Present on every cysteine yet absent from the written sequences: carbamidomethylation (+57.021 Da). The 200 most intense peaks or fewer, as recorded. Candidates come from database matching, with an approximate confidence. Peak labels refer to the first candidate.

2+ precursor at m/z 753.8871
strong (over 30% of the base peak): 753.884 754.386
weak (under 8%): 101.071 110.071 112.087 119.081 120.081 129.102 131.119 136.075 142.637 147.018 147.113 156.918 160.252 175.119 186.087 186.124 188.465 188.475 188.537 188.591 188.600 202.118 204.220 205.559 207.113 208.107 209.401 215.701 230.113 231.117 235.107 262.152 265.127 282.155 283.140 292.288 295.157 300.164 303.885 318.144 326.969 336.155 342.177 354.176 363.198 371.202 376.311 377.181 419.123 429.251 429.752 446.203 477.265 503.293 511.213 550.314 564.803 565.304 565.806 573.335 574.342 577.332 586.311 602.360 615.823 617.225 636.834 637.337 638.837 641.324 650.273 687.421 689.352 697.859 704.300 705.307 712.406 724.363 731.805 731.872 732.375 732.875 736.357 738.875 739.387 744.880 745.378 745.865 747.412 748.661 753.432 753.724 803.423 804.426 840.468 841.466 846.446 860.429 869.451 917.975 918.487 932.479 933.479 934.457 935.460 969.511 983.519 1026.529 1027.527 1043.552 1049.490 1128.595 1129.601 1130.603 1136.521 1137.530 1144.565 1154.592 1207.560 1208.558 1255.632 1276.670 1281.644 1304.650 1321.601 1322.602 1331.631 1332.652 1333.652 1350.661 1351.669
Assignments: 101.071 Q immonium | 112.087 R-NH3 immonium | 120.081 F immonium | 175.119 y1 | 207.113 a2 | 235.107 b2 | 318.144 b3-H2O | 336.155 b3 | 363.198 y3 | 377.181 int. FTQ | 429.251 y8++ | 429.752 y8++ 13C | 446.203 b4-H2O | 573.335 y5 | 574.342 y5 13C | 586.311 y11++ | 636.834 y12++ | 637.337 y12++ 13C | 650.273 b6 | 712.406 y6-NH3 | 744.880 p-H2O++ | 745.378 p-H2O++ 13C | 753.884 p++ | 754.386 p++ 13C | 840.468 y8-NH3 | 841.466 y8-NH3 13C | 969.511 y9-NH3 | 1026.529 y10-NH3 | 1027.527 y10-NH3 13C | 1043.552 y10 | 1144.565 b11 | 1154.592 y11-NH3 | 1255.632 y12-NH3 | 1304.650 a13 | 1332.652 b13 | 1333.652 b13 13C
Peptide call: SFTQGEGARPLSTR - 99%
PTMs: none
Elemental formula: C63H103N21O22
Theoretical neutral mass: 1505.7587 Da
Intensity explained: 73%
Cleavages seen: 7 of 13
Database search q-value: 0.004
Protein's organism: Homo sapiens
Observed mass: 1505.760 Da
Order not shown by the fragments: S1-F2, G5-E6, G7-R9, P10-L11, S12-T13

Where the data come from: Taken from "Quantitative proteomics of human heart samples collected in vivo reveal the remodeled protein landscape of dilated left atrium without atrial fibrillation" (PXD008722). The specimen is from Homo sapiens. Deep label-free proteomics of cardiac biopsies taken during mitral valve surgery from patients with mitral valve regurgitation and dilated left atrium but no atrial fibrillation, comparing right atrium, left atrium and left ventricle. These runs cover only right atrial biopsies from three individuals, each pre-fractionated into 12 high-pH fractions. Recorded for this sample: material: right atrium biopsy; clinical group: mitral valve regurgitation; fraction: 6. Enzyme used for proteolysis: trypsin. Fragmentation was carried out by HCD, with Q Exactive as the instrument.